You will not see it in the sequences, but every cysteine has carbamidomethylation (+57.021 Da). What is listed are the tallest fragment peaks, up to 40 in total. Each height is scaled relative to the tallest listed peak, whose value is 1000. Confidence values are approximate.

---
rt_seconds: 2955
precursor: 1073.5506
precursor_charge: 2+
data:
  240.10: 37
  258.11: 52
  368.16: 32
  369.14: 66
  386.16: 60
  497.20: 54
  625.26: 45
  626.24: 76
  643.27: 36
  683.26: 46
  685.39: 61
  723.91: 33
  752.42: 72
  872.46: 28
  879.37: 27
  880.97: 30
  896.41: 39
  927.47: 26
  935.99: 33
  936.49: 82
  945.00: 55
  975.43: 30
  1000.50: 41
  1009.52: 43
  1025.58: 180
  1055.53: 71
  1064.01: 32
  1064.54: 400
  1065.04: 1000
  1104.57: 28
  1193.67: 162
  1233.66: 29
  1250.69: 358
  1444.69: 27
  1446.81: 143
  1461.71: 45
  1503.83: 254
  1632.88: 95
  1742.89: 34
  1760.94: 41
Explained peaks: 685.39 y6 | 1025.58 y9 | 1193.67 y11 | 1250.69 y12 | 1446.81 y14 | 723.91 y14++ | 1503.83 y15 | 752.42 y15++ | 1632.88 y16 | 1760.94 y17 | 880.97 y17++ | 945.00 y18++ | 1009.52 y19++ | 258.11 b2 | 643.27 b5 | 896.41 b8 | 1461.71 b14 | 1742.89 b17 | 1000.50 b19++ | 1233.66 y12-NH3 | 872.46 y17-NH3++ | 936.49 y18-NH3++ | 240.10 b2-H2O | 368.16 b3-H2O | 369.14 b3-NH3 | 497.20 b4-NH3 | 625.26 b5-H2O | 626.24 b5-NH3 | 683.26 b6-NH3 | 1444.69 b14-NH3 | 1064.54 precursor-H2O++ | 1065.04 precursor-NH3++
Peptide call: QEQQEGPVGPAPSRPALQEK [0.99]
Modified residues: none; Theoretical neutral mass: 2145.0814 Da; Error: +2.4 ppm; Share of listed intensity explained: 92%; Protein's organism: Homo sapiens

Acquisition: The sample under study is from Homo sapiens. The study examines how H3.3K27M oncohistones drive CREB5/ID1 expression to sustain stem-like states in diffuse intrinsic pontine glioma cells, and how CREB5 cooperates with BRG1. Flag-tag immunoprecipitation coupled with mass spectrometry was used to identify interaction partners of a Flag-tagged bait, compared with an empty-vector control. The sample: material: anti-Flag immunoprecipitate from whole-cell lysate; extract: Flag affinity pull-down, SDS-PAGE gel bands. For digestion, trypsin was used. Spectra from Q Exactive HF, fragmentation method HCD.